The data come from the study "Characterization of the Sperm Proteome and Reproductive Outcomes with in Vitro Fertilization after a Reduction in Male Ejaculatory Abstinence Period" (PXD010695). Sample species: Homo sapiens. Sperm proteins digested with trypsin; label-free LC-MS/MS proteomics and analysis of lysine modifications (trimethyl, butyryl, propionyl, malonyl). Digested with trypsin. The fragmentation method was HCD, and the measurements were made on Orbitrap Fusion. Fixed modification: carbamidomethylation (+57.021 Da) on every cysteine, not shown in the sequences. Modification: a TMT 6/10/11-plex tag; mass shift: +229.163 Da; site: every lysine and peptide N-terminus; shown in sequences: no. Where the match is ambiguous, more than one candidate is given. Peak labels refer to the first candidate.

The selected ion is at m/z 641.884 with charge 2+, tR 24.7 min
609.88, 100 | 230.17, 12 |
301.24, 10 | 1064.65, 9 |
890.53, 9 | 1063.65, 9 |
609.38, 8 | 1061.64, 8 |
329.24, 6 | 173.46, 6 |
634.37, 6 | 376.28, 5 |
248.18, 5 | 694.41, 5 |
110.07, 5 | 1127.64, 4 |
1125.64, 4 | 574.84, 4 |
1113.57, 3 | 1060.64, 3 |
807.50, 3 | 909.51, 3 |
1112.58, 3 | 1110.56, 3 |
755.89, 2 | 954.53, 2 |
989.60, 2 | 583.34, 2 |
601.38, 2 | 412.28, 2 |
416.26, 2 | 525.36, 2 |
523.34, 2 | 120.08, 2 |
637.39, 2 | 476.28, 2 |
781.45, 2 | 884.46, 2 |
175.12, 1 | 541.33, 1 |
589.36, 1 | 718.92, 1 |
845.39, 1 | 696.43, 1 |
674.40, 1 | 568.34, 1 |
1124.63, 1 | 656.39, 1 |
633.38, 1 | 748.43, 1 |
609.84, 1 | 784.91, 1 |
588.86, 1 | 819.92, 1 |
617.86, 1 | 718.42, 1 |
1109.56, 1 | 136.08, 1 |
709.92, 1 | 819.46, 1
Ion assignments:
376.28 y1 +K
523.34 y2 +F
637.39 y3 +N
694.41 y4 +G
807.50 y5 +L
954.53 y6 +M(+15.99)
329.24 b1 +V
476.28 b2 +M(+15.99)
589.36 b3 +L
890.53 y6-CH4SO
412.28 b2-CH4SO
525.36 b3-CH4SO
696.43 b5-CH4SO
301.24 a1
609.88 precursor-CH4SO++
120.08 Imm-F
230.17 tag ion
Best match: VM(+15.99)LGNFK
Conf.: high, 90%
Calculated mass: 1281.7521 Da | Share of listed intensity explained: 58% | Protein: Probable inactive serine protease 37 (PRSS37, A4D1T9) | Residues: 63-69 | Organism: Homo sapiens | Observed mass: 1281.753 Da